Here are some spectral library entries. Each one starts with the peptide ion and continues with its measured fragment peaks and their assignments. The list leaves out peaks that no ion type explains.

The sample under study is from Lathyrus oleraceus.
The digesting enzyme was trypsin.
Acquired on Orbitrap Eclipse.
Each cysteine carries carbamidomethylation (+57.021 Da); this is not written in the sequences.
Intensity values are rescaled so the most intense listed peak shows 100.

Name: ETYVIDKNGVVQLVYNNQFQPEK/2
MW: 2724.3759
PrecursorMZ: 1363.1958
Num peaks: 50
129.101 15 y1-H2O
136.075 29 Imm-Y
147.112 8 y1
199.106 8 int PE-CO
213.086 10 b2-H2O
227.102 19 int PE
235.144 9 int YV-CO
243.108 6 int NQ
258.145 7 y2-H2O
263.137 7 int YV
271.140 6 int NGV
276.156 8 y2
355.199 7 y3-H2O
357.213 6 int IDK
373.208 100 y3
376.150 40 b3-H2O
394.161 46 b3
465.235 14 a4
475.219 18 b4-H2O
483.257 19 y4-H2O
484.242 28 y4-NH3
493.229 44 b4
501.267 12 y4
588.303 7 b5-H2O
606.313 11 b5
648.336 15 y5
721.347 8 b6
776.390 8 y6
890.440 17 y7
945.473 13 b8-H2O
946.460 11 b8-NH3
963.474 13 b8
987.462 6 y8-NH3
1004.480 23 y8
1020.501 8 b9
1091.577 7 a10
1119.572 12 b10
1150.523 8 y9-NH3
1167.545 45 y9
1218.629 8 b11
1266.610 22 y10
1354.697 19 prec-NH3^2+
1379.702 17 y11
1490.732 8 y12-NH3
1507.762 17 y12
1508.762 21 y12 iso1
1606.820 14 y13
1607.829 21 y13 iso1
1762.907 6 y15
1763.919 11 y15 iso1
How sure: 99%

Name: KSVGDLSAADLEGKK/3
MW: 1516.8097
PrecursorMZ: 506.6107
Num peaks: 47
129.102 58 y1-H2O
130.086 9 y1-NH3
131.081 7 int SA-CO
147.112 13 y1
159.076 5 int SA
159.112 13 int SV-CO
186.123 19 int GK
187.107 8 int SV
201.123 12 int LS
258.108 5 int AAD
272.124 6 int VGD
275.207 6 y2
287.681 9 y5^2+
332.229 36 y3
335.182 14 b7-H2O^2+
345.196 7 y6^2+
359.156 8 int SVGD
370.701 6 b8-H2O^2+
380.714 16 y7^2+
416.233 12 y8^2+
443.261 12 y4-H2O
459.749 9 y9^2+
461.272 36 y4
469.241 10 b5-H2O
470.225 7 b5-NH3
487.251 48 b5
500.937 8 prec-NH3^3+
572.339 6 a6
574.356 41 y5
582.326 9 b6-H2O
600.335 42 b6
602.314 11 y12^2+
651.849 7 y13^2+
669.357 50 b7-H2O
671.373 6 y6-H2O
687.367 37 b7
689.383 86 y6
695.363 15 y14^2+
740.388 9 b8-H2O
758.406 40 b8
760.421 100 y7
829.442 6 b9
831.457 58 y8
918.488 39 y9
944.470 23 b10
1031.575 6 y10
1203.623 10 y12
How sure: 99%

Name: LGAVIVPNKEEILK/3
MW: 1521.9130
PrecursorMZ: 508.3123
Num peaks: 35
129.102 7 y1-H2O
130.086 5 y1-NH3
143.118 15 a2
147.113 8 y1
171.113 22 b2
185.165 16 int VI-CO
197.129 4 int VP
212.103 3 int PN
213.160 10 int VI
228.135 19 int GAV
242.150 10 b3
260.197 6 y2
284.197 8 int AVI
313.224 12 a4
340.199 4 int PNK
341.219 22 b4
477.270 4 y8-NH3^2+
485.783 52 y8^2+
502.324 4 y4
535.318 17 y9^2+
591.860 6 y10^2+
598.284 6 int PNKEE
631.367 5 y5
641.393 7 y11^2+
676.912 8 y12^2+
705.423 30 y13^2+
711.369 15 int PNKEEI
759.461 5 y6
873.505 8 y7
952.547 3 y8-H2O
953.533 3 y8-NH3
970.557 100 y8
1069.624 23 y9
1150.647 3 b11
1182.707 9 y10
How sure: 99%

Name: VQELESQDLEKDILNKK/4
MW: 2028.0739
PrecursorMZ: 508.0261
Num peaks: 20
129.101 67 y1-H2O
130.085 26 y1-NH3
147.112 40 y1
200.139 33 a2
211.107 24 b2-NH3
228.134 63 b2
357.177 57 b3
389.250 25 y3
470.262 21 b4
502.333 30 y4
550.837 29 y9^2+
608.351 67 y10^2+
663.869 49 y11-NH3^2+
672.382 20 y11^2+
715.896 100 y12^2+
730.444 28 y6
771.411 38 y13-H2O^2+
780.417 47 y13^2+
858.542 26 y7
987.582 19 y8
How sure: 99%

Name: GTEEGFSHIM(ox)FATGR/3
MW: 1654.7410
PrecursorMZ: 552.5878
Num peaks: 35
102.055 18 Imm-E
110.071 20 Imm-H
120.080 66 Imm-F
131.081 28 a2
141.066 44 b2-H2O
159.076 17 b2
175.119 24 y1
225.098 19 int SH
231.098 18 int TE
241.082 19 int EE-H2O
259.093 15 int EE
270.109 29 b3-H2O
333.189 23 y3
404.225 22 y4
442.742 16 y8-CH4SO^2+
474.741 44 y8^2+
518.256 69 y9^2+
546.585 18 prec-H2O^3+
588.305 47 y11-CH4SO^2+
591.793 23 y10^2+
620.302 100 y11^2+
634.331 86 y6-CH4SO
652.824 33 y12-CH4SO^2+
675.820 36 y12-H2O^2+
684.823 53 y12^2+
698.333 55 y6
717.347 35 y13-CH4SO^2+
740.341 38 y13-H2O^2+
747.416 62 y7-CH4SO
749.346 41 y13^2+
811.413 49 y7
884.471 20 y8-CH4SO
948.469 18 y8
971.514 13 y9-CH4SO
1035.501 16 y9
How sure: 99%